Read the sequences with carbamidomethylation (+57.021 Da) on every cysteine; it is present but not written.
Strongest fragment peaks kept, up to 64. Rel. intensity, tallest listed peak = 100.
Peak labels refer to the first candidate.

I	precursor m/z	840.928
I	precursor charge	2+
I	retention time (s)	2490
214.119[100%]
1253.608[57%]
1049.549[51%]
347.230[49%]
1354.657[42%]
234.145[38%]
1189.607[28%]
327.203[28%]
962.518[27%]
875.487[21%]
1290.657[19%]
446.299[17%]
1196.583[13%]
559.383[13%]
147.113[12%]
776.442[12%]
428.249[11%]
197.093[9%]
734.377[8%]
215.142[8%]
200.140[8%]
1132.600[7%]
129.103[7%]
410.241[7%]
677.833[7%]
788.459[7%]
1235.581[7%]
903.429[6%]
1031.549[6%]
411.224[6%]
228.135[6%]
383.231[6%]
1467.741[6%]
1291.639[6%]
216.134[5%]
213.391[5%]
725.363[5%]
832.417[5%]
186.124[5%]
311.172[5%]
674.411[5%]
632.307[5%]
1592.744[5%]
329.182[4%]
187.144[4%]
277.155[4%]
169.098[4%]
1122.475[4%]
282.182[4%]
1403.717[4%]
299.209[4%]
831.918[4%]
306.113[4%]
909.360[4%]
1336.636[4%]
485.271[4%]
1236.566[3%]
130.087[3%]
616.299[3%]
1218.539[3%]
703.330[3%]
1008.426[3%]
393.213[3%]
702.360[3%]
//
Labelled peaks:
| m/z | ion |
|---|---|
| 147.113 | y1 |
| 234.145 | y2 |
| 347.230 | y3 |
| 446.299 | y4 |
| 559.383 | y5 |
| 674.411 | y6 |
| 788.459 | y7 |
| 875.487 | y8 |
| 962.518 | y9 |
| 1049.549 | y10 |
| 1196.583 | y11 |
| 1253.608 | y12 |
| 1354.657 | y13 |
| 677.833 | y13²⁺ |
| 1467.741 | y14 |
| 734.377 | y14²⁺ |
| 214.119 | b2 |
| 327.203 | b3 |
| 428.249 | b4 |
| 485.271 | b5 |
| 632.307 | b6 |
| 1122.475 | b11 |
| 129.103 | y1-H2O |
| 130.087 | y1-NH3 |
| 216.134 | y2-H2O |
| 1031.549 | y10-H2O |
| 1189.607 | y12-CH4SO |
| 1290.657 | y13-CH4SO |
| 1336.636 | y13-H2O |
| 725.363 | y14-H2O²⁺ |
| 197.093 | b2-NH3 |
| 410.241 | b4-H2O |
| 411.224 | b4-NH3 |
| 1218.539 | b12-NH3 |
| 186.124 | a2 |
| 299.209 | a3 |
| 831.918 | parent-H2O²⁺ |
| 832.417 | parent-NH3²⁺ |
| 187.144 | internal LT-CO |
| 200.140 | internal NL-CO |
| 215.142 | internal LT |
| 228.135 | internal NL |
| 306.113 | internal TGM(ox) |
| 311.172 | internal NLT-H2O |
| 329.182 | internal NLT |
Rank 1: VNLTGM(ox)SSSNDLVLSK
Confidence: secure, 99%
Modified residues: oxidation on M6
Formula: C69H121N19O27S
Monoisotopic mass: 1679.8400 Da
Bond coverage: 14 of 15
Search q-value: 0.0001

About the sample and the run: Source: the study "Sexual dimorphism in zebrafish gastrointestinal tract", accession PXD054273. Sample from Danio rerio. The proteins had been digested by trypsin. Instrument and fragmentation method: Q Exactive HF, HCD.